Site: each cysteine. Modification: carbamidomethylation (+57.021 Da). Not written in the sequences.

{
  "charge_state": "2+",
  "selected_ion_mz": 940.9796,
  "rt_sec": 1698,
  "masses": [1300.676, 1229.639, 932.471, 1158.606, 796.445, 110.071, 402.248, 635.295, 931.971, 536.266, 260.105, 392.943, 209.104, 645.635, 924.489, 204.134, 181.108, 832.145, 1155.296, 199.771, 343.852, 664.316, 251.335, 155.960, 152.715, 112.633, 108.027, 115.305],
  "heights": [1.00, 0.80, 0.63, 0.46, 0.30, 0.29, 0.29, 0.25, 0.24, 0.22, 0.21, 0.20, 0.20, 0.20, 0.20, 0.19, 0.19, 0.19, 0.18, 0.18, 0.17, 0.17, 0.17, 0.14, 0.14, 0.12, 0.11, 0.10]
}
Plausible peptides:
#1 QMLAHAASFQGTHVINR, probable, 90%
Modified residues: none
Share of listed intensity explained: 67%
Bonds covered: 7 of 16
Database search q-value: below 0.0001
Explained peaks: 1300.676 y12, 1229.639 y11, 932.471 precursor-NH3++, 1158.606 y10, 796.445 y7, 110.071 imm. H, 402.248 y3, 635.295 b6-NH3, 931.971 precursor-H2O++, 260.105 b2, 209.104 internal-AH, 924.489 y8, 181.108 internal-AH-CO

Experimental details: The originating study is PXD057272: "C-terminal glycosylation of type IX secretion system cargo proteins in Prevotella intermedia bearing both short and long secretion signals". This one is from Prevotella intermedia ATCC 25611 = DSM 20706. The sample: strain: ATCC 25611; medium: brain-heart infusion and tryptic soy broth with hemin, vitamin K and cysteine; time: 24 h growth. Enzyme: trypsin. Run on Orbitrap Fusion Lumos.